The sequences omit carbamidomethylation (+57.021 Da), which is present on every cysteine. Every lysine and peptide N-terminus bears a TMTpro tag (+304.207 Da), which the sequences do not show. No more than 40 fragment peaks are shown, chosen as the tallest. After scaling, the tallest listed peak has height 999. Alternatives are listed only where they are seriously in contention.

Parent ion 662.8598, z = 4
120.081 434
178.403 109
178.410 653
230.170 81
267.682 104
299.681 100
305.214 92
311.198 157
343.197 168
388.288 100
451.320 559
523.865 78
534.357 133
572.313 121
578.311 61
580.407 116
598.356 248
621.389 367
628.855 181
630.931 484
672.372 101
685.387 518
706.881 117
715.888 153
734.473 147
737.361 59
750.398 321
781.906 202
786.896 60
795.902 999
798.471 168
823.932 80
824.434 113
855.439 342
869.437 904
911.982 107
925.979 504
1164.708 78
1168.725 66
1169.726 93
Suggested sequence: NAGTNRPQLSSCFLLSM[+15.9949]K [0.99]
Modified residues: oxidation on M17
Formula: C101[13C]14H192N28[15N]4O34S2
Explained intensity: 67%
Bond coverage: 10 of 17
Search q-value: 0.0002
Taxon: Homo sapiens
Measured neutral mass: 2647.410 Da
Residues the ladder does not order: N1-Q8
Ion assignments:
120.081 434 Imm-F
178.403 109 unassigned
178.410 653 unassigned
230.170 81 unassigned
267.682 104 y(2)-64^2
299.681 100 y(2)^2
305.214 92 whole tag
311.198 157 y(3)-64^2
343.197 168 y(3)^2
388.288 100 unassigned
451.320 559 y(1)
523.865 78 unassigned
534.357 133 y(2)-64
572.313 121 b(8)^2
578.311 61 unassigned
580.407 116 unassigned
598.356 248 y(2)
621.389 367 y(3)-64
628.855 181 b(9)^2
630.931 484 unassigned
672.372 101 b(10)^2
685.387 518 y(3)
706.881 117 b(11)-18^2
715.888 153 b(11)^2
734.473 147 y(4)-64
737.361 59 unassigned
750.398 321 unassigned
781.906 202 unassigned
786.896 60 b(12)-18^2
795.902 999 b(12)^2
798.471 168 y(4)
823.932 80 unassigned
824.434 113 unassigned
855.439 342 unassigned
869.437 904 b(13)^2
911.982 107 unassigned
925.979 504 b(14)^2
1164.708 78 unassigned
1168.725 66 unassigned
1169.726 93 unassigned

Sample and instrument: The sample material stems from Homo sapiens. Conditions of this sample: strain: HCT116; material: cell lysate; extract: soluble fraction after 48-58 °C heat gradient; multiplexed treatments: water control, O-acetyl-ADP-ribose, ADP-ribose, nicotinamide, NAD, AMP (1 mM each). Cleavage enzyme: trypsin. The measurements used Orbitrap Fusion Lumos as the mass spectrometer and HCD for fragmentation.